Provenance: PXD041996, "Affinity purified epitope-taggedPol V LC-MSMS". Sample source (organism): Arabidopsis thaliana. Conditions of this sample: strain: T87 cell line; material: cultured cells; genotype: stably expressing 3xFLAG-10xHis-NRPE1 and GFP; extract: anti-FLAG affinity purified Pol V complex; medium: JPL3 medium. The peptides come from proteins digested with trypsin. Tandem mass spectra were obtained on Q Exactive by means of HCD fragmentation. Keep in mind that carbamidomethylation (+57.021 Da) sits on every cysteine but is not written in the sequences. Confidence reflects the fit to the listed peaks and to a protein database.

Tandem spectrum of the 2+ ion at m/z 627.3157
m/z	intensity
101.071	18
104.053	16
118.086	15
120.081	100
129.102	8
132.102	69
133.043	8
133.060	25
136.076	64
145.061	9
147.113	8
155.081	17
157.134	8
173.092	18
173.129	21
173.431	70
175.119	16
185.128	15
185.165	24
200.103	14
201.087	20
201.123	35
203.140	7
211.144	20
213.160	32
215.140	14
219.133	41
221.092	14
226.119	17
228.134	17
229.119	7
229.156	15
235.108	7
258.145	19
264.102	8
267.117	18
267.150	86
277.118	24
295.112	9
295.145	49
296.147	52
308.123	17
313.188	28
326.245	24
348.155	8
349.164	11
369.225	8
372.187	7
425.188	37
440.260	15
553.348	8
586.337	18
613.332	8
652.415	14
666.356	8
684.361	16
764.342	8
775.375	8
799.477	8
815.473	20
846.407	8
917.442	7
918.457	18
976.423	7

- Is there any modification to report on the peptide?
  The answer is no.

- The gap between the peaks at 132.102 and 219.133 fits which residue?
  Gap: 87.031 | Match: serine (S) | Residue mass: 87.032

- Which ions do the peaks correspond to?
  Q immonium at 101.071, M immonium at 104.053, y1 at 132.102, Y immonium at 136.076, b2-H2O at 155.081, b2 at 173.092, y2-H2O at 201.123, y2 at 219.133, b3-H2O at 226.119, y3-H2O at 258.145, internal YGS at 308.123, internal QLA at 313.188, b4 at 372.187, b6 at 613.332, b7-H2O at 666.356, b7 at 684.361

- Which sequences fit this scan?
  ATAQQLAMYGSL
How sure: almost certain, 99%

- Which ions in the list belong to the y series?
  y1 and y2.

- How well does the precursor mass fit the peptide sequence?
  Referenced to the computed m/z of 627.3134, the error is +3.7 ppm.

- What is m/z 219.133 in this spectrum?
  Peak at m/z 219.133, assigned y2: the last 2 residues (SL), charge 1+.